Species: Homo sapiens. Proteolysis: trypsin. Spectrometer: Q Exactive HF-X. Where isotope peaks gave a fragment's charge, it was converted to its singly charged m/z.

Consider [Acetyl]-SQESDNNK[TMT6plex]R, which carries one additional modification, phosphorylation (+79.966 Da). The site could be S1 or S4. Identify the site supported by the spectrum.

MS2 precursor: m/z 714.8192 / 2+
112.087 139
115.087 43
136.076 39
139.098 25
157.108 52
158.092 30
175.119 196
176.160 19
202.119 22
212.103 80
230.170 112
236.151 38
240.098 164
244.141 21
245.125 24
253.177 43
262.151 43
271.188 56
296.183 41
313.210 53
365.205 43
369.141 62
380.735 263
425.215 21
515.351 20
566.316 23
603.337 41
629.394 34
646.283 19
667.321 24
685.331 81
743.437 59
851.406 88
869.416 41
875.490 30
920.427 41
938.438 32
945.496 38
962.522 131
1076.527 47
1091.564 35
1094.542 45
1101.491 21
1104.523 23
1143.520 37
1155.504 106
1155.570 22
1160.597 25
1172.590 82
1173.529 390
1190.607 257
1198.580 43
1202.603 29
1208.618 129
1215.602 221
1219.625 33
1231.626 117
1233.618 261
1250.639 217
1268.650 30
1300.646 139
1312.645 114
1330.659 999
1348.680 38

Modification site S1, peptide [Acetyl]-S[Phospho]QESDNNK[TMT6plex]R. A fit to y6+ at 962.522, y7+ at 1091.564 and y8+ at 1219.625 is obtained with S1 and not with S4.

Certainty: 99%
Fragment matches: 112.087 Imm-R-NH3 | 157.108 y1-H2O+ | 158.092 y1-NH3+ | 175.119 y1+ | 230.170 cleaved tag | 240.098 b2-H3PO4+ | 369.141 b3-H3PO4+ | 380.735 y4++ | 515.351 y2-NH3+ | 629.394 y3-NH3+ | 743.437 y4-NH3+ | 875.490 y5+ | 945.496 y6-NH3+ | 962.522 y6+ | 1091.564 y7+ | 1202.603 y8-NH3+ | 1219.625 y8+